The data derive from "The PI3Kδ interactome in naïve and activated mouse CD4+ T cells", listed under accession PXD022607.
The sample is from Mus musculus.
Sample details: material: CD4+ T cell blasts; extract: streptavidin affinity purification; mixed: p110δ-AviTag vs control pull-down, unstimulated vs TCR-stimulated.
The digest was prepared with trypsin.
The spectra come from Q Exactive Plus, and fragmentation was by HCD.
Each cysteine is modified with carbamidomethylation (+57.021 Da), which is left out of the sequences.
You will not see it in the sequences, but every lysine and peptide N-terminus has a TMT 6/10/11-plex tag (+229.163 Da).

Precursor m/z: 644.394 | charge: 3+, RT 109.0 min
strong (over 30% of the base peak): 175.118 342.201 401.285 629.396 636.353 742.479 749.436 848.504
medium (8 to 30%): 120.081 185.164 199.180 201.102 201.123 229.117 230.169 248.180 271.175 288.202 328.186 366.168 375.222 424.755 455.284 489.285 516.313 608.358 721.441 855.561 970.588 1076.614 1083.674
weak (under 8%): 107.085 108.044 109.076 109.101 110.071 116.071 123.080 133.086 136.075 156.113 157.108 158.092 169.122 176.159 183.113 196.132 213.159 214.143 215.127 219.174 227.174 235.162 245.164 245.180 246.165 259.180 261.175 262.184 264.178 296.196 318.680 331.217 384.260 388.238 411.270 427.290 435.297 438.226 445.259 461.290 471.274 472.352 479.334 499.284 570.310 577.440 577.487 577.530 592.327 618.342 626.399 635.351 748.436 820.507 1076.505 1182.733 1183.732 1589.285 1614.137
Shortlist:
#1 TGTFIVIDILIDIIR: 0.99
Formula: C88[13C]4H156N19[15N]O24
Calculated monoisotopic mass: 1930.1706 Da
Matched intensity: 84%
From protein: Tyrosine-protein phosphatase non-receptor type 11 (Ptpn11, P35235)
Position in protein: 466-480
Fragment assignments: y1 175.118 | y2 288.202 | y3 401.285 | y4 516.313 | y5 629.396 | y6 742.479 | y7 855.561 | y8 970.588 | y9 1083.674 | y10 1182.733 | b1 331.217 | b2 388.238 | b3 489.285 | b4 636.353 | b5 749.436 | b6 848.504 | b8 1076.614 | y1-H2O 157.108 | y1-NH3 158.092 | y2-NH3 271.175 | y3-NH3 384.260 | y4-NH3 499.284 | b3-H2O 471.274 | b4-H2O 618.342 | a3 461.290 | a4 608.358 | a5 721.441 | a6 820.507 | int. IV-CO 185.164 | int. IL-CO 199.180 | int. ID-CO 201.123 | int. IV 213.159 | int. IL 227.174 | int. ID 229.117 | int. VID 328.186 | int. IDI 342.201 | int. IDIL 455.284 | imm F 120.081 | whole tag 230.169 | y10 isotope 1183.732